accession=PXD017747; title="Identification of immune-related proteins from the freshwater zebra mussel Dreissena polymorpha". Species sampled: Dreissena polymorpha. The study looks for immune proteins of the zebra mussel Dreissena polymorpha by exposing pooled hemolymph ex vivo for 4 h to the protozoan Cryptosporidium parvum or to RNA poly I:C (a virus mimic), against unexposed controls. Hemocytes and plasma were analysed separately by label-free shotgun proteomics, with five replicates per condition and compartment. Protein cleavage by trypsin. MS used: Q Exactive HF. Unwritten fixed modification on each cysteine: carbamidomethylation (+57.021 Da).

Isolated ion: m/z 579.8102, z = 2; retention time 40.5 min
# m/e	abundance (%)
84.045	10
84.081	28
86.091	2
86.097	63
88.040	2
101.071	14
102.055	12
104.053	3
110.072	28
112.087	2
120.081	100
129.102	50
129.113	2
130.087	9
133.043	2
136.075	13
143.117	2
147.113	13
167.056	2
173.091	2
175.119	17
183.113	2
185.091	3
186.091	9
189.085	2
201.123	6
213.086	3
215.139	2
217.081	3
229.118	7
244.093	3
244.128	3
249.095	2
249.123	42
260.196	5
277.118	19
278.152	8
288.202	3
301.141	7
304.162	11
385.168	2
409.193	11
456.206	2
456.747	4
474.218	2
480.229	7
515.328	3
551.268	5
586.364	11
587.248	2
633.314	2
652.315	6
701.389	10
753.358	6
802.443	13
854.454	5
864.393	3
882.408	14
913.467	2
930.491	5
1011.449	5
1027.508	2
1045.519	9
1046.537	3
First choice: IDQTDANIIR
Estimated probability: 0.99
Monoisotopic mass: 1157.6041 Da; Precursor mass error: +1.5 ppm; Observed mass: 1157.606 Da
Annotated peaks: 175.119: y1; 288.202: y2; 515.328: y4; 586.364: y5; 701.389: y6; 802.443: y7; 930.491: y8; 1045.519: y9; 229.118: b2; 913.467: y8-17; 456.747: y8-18(2+); 1027.508: y9-18; 201.123: a2; 84.045: imm Q-17; 86.097: imm L/I; 88.040: imm D; 101.071: imm Q; 112.087: imm R-17; 129.113: imm R
Probably co-isolated: FEETTAAMMK, charge 2, m/z 579.76; its peaks: 147.113: y1; 277.118: b2; 278.152: y2; 409.193: y3; 480.229: y4; 551.268: y5; 652.315: y6; 753.358: y7; 882.408: y8; 1011.449: y9